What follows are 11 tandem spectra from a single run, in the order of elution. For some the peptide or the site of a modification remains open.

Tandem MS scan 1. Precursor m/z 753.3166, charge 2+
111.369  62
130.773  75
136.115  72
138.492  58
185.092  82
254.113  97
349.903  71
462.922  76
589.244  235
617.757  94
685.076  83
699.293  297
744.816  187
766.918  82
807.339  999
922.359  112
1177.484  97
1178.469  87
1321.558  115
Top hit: PSSGPGTDPC[+57.0215]GSSSGR 90%
Cleavage: one end was not made by the enzyme
Order not fixed by the main ion series: P1-S2, P5-T7, P9-R16
Fragment matches: y8 807.339 | b8 699.293 | y12++ 589.244 | prec-NH3++ 744.816 | y14 1321.558 | y9 922.359 | y12 1177.484 | b3-H2O 254.113 | y13++ 617.757 | b2 185.092

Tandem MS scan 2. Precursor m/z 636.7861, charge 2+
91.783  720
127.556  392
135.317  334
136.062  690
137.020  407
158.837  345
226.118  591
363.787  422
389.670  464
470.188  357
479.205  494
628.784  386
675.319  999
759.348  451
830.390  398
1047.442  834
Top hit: PQEDQPVC[+57.0215]SGR 85%
Order not fixed by the main ion series: P1-Q2, E3-D4, P6-V7, C8-R11
Fragment matches: y6 675.319 | y9 1047.442 | b2 226.118 | y4 479.205 | b4 470.188

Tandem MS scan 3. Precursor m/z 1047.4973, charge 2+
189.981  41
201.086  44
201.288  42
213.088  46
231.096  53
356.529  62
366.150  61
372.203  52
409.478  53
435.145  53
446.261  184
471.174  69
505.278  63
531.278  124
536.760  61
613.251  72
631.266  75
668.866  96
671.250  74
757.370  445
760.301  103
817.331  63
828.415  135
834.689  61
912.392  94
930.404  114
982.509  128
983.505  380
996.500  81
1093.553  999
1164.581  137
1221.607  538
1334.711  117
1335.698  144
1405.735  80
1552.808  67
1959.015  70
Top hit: EEETEAAIGAPPAAPEGPETK 90%
Order not fixed by the main ion series: E1-A6, P12-A13, P15-E16, G17-K21
Fragment matches: y11 1093.553 | y13 1221.607 | y7 757.370 | y12 1164.581 | y8 828.415 | y5 531.278 | b9 930.404 | b7 760.301 | b9-H2O 912.392 | y10 996.500 | y15 1405.735 | b6-H2O 671.250 | b4-H2O 471.174 | a2 231.096 | internal-EA 201.086

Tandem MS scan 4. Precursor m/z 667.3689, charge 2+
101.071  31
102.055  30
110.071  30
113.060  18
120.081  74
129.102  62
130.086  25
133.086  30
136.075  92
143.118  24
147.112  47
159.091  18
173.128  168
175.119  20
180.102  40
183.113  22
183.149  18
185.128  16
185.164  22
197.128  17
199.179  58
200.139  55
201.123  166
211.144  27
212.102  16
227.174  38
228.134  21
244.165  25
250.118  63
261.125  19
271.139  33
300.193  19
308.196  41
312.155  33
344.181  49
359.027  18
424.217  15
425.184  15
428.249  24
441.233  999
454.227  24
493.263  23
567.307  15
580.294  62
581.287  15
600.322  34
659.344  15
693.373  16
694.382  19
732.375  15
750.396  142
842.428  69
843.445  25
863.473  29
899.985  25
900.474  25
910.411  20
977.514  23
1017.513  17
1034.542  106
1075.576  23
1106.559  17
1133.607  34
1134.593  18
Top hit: SLVGNLGISGTTSK 99%
Cleavage: one end was not made by the enzyme
Order not fixed by the main ion series: S1-L2, G10-S13
Fragment matches: a2 173.128 | b2 201.123 | y8 750.396 | y11 1034.542 | y6 580.294 | y1-H2O 129.102 | y1 147.112 | y12 1133.607 | internal-VGN 271.139 | y9 863.473 | y1-NH3 130.086 | b5-NH3 454.227 | y10 977.514 | y5 493.263 | b2-H2O 183.113 | b3 300.193 | y11-NH3 1017.513 | y7 693.373 | y12++ 567.307 | y8-H2O 732.375

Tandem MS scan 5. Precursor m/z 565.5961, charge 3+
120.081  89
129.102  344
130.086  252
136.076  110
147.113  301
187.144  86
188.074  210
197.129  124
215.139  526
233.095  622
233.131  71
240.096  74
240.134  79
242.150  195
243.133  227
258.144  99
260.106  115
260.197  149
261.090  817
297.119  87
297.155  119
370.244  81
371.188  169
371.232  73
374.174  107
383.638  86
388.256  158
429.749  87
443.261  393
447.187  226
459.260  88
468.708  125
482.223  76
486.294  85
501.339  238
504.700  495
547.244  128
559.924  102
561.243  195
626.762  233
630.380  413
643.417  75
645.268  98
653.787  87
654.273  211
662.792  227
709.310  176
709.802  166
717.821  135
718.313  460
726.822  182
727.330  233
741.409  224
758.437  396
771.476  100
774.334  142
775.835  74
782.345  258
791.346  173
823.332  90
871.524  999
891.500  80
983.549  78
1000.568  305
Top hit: LEQGQAIDDLMPAQK with a calcium ion in place of two protons (+37.947 Da) (unlocalised) 40%
Fragment matches: a2 215.139 | y13-NH3++ 718.313 | y4 443.261 | y1-H2O 129.102 | y1 147.113 | y14-H2O++ 782.345 | y1-NH3 130.086 | y13++ 13C 727.330 | b2 243.133 | y12++ 662.792 | y12-NH3++ 654.273 | y10-H2O++ 561.243 | y13++ 726.822 | y14++ 791.346 | b3 371.188 | y13-H2O++ 717.821 | internal-PAQ 297.155 | prec-NH3+++ 559.924 | y2-NH3 258.144 | y7-NH3 823.332 | y12-H2O++ 653.787

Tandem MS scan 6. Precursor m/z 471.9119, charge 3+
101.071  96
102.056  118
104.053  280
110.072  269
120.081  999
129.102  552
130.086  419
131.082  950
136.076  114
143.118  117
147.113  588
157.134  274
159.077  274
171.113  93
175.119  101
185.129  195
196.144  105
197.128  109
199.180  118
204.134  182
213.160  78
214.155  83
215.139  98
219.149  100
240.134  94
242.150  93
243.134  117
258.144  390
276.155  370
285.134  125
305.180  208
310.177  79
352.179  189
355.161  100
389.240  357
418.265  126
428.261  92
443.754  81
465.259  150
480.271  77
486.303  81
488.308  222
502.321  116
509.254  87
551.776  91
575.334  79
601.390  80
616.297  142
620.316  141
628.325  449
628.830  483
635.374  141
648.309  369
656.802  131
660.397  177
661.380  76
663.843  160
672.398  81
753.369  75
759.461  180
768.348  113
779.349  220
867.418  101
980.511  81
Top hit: SAFRGEMFVLEK 99%
Cleavage: one end was not made by the enzyme
Order not fixed by the main ion series: F3-E6
Fragment matches: imm(F) 120.081 | a2 131.082 | y1 147.113 | y1-H2O 129.102 | y10++ 13C 628.830 | y10++ 628.325 | y1-NH3 130.086 | y2-H2O 258.144 | y2 276.155 | b6 648.309 | y3 389.240 | imm(M) 104.053 | b2 159.077 | y4 488.308 | b7 779.349 | y11++ 663.843 | y5 635.374 | a6 620.316 | imm(E) 102.056 | internal-LE 243.134 | internal-LE-CO 215.139 | internal-VL 213.160

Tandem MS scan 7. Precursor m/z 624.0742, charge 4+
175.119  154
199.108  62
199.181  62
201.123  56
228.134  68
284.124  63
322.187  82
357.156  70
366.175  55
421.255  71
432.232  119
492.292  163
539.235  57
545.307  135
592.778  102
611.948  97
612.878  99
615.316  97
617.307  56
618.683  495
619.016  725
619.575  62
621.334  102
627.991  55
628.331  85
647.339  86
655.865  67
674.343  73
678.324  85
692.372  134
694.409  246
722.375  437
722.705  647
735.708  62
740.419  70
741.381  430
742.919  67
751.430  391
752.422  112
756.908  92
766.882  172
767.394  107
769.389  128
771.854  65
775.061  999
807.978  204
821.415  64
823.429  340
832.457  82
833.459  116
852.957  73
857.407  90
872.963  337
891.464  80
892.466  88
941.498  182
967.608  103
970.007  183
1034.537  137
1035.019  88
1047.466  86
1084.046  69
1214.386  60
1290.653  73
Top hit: GITGPEGHVLSRPEELEAEAVFR 99%
Cleavage: one end was not made by the enzyme
Order not fixed by the main ion series: G1-I2, S11-L16
Fragment matches: y21+++ 775.061 | y19+++ 13C 722.705 | y19+++ 722.375 | y20+++ 741.381 | y14++ 823.429 | y15++ 872.963 | y17++ 970.007 | y16++ 941.498 | y13++ 766.882 | y4 492.292 | y1 175.119 | y18++ 1034.537 | y6 692.372 | y5 621.334 | y16+++ 13C 628.331 | y2 322.187 | y3 421.255 | y7 821.415 | internal-GPE 284.124 | prec-H2O++++ 619.575 | internal-LS 201.123 | y16+++ 627.991 | b8-H2O++ 366.175

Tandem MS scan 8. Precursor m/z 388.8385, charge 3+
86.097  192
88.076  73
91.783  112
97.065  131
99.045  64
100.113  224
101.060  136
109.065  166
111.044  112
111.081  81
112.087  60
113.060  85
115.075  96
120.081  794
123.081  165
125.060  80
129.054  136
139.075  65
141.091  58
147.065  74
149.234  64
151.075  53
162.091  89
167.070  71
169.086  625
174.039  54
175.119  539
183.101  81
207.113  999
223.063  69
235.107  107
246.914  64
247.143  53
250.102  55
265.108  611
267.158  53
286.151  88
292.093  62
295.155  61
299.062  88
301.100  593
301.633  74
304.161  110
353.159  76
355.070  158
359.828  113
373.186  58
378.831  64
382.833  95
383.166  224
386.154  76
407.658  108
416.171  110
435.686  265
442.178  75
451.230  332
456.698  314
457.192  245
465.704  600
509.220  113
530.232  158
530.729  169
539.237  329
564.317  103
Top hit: FSVKM[+15.9949]VEDR, carrying a calcium ion in place of two protons (+37.947 Da) at an undetermined site 90%
Fragment matches: a2 207.113 | imm(F) 120.081 | y7++ 465.704 | y1 175.119 | y7-H2O++ 456.698 | y7-NH3++ 457.192 | prec-NH3+++ 383.166 | y8++ 509.220 | y6++ 416.171 | y6-NH3++ 407.658 | b2 235.107 | prec-H2O+++ 382.833 | imm(R-NH3) 112.087

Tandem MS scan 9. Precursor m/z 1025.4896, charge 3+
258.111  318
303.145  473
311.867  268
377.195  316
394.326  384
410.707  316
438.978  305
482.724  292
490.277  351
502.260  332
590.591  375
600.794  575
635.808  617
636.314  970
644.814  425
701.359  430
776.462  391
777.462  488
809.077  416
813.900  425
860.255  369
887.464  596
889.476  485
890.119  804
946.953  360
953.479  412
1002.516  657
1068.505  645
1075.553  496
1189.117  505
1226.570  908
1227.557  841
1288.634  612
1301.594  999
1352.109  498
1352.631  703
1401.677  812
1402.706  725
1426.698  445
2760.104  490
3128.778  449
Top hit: [+57.0215]-YRLPSNVDQSALSC[+57.0215]SLSADGM[+15.9949]LTFSGPK 25% / [+57.0215]-YRLPSNVDQSALSC[+57.0215]SLSADGMLTFSGP[+15.9949]K 10%
Positional isomers that this scan does not fully resolve.
Fragment matches, taking the likeliest candidate: b11-NH3++ 636.314 | y12 1226.570 | b8 1002.516 | y10 1068.505 | b11-H2O++ 635.808 | b11 1288.634 | b7 887.464 | b10-NH3++ 600.794 | y9-CH4SO 889.476 | y14 1426.698 | b12++ 701.359 | b11++ 644.814 | y9 953.479 | b3 490.277 | b2 377.195

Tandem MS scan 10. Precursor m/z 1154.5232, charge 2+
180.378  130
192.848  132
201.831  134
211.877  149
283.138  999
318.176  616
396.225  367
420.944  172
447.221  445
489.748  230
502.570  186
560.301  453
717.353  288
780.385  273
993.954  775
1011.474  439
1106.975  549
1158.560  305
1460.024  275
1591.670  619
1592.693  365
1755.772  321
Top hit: no reliable match

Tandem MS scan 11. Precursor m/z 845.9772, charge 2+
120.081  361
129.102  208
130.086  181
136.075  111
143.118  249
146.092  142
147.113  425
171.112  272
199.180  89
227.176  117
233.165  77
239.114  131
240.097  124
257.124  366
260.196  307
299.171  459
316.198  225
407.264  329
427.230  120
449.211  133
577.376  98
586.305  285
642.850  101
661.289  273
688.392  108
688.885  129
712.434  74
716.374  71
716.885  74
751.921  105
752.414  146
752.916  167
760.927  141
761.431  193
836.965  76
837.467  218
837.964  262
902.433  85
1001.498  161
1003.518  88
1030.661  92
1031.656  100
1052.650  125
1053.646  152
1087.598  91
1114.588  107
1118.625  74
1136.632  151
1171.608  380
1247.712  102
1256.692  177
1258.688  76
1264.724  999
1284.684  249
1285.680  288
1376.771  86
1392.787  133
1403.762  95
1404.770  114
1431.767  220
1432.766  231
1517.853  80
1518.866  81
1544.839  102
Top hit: AVQQPDGLAVLGIFLK plus a sodium ion in place of a proton (+21.982 Da), site not determined 90%
Fragment matches: y12 1264.724 | b3 299.171 | y1 147.113 | b12 1171.608 | internal-QQ 257.124 | imm(F) 120.081 | y3 407.264 | y2 260.196 | b13 13C 1285.680 | b6 661.289 | b2 171.112 | prec-NH3++ 13C 837.964 | b13 1284.684 | a2 143.118 | b14 13C 1432.766 | b14 1431.767 | prec-NH3++ 837.467 | y1-H2O 129.102 | y14++ 13C 761.431 | y1-NH3 130.086 | a13 1256.692 | y14-NH3++ 13C 752.916 | b10 1001.498 | y14-NH3++ 752.414 | y14++ 760.927 | y13 1392.787 | b4 427.230 | a14 13C 1404.770 | b11 1114.588 | y14-H2O++ 751.921 | b15 1544.839 | y12-NH3 1247.712 | y10 13C 1031.656 | y5 577.376 | a14 1403.762 | y10 1030.661 | b9 902.433 | prec-H2O++ 836.965

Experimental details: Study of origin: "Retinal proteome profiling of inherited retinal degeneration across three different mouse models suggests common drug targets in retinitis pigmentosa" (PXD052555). Origin (species): Mus musculus. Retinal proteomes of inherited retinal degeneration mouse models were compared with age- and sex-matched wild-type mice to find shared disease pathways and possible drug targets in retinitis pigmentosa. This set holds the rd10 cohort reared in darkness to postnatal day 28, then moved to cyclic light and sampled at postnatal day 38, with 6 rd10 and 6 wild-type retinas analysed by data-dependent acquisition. Recorded for this sample: material: retina; genotype: Pde6b rd10 homozygous; health: retinitis pigmentosa model; time: postnatal day 38; setting: dark rearing to postnatal day 28, then cyclic light rearing for 9 days; sex: male. Digestion enzyme: trypsin. MS/MS on Q Exactive, fragmentation by HCD.